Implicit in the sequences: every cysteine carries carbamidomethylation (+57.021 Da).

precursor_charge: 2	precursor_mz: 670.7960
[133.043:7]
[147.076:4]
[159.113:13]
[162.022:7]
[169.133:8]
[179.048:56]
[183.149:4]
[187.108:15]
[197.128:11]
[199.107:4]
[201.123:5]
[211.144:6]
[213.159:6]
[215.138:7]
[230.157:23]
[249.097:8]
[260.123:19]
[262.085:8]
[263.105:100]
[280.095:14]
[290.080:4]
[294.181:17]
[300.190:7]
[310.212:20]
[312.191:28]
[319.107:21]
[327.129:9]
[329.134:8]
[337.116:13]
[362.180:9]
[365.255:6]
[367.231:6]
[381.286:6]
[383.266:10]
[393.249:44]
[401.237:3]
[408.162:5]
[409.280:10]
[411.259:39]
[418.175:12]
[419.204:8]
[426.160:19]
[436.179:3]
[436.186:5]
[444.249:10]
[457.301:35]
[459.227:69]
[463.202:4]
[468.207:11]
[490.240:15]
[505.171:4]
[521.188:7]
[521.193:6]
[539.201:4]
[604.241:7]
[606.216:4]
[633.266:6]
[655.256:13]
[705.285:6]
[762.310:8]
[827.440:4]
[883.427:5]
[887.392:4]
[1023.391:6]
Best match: SVLTCESQVGTC (secure, 99%)
Molecular formula: C52H89N15O22S2; Mass error: +2.0 ppm; Share of listed intensity explained: 23%; Bond coverage: 7 of 11; Source protein: DNA-directed RNA polymerase subunit beta' (rpoC, A0A0V8RY84); Protein positions: 966-977; Measured neutral mass: 1339.577 Da; Order not shown by the fragments: S1-V2, C5-Q8
Labelled peaks: 179.05: y1; 319.11: y3-H2O; 187.11: b2; 280.10: y2; 159.11: a2; 337.12: y3; 418.18: y4-H2O; 262.09: y2-H2O; 762.31: y7-H2O; 133.04: imm. C(cam); 300.19: b3; 633.27: y6-H2O; 1023.39: y9-H2O; 436.19: y4; 505.17: int CESQ; 887.39: b8-H2O; 401.24: b4

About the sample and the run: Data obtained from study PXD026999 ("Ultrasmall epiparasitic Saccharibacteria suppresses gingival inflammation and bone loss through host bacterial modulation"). Species sampled: Schaalia odontolytica. Conditions of this sample: material: cell wall; medium: brain heart infusion (BHI) broth; time: 24 h growth; extract: mutanolysin-released cell wall proteins. The peptides result from digestion with trypsin. The peptides were measured on Orbitrap Fusion.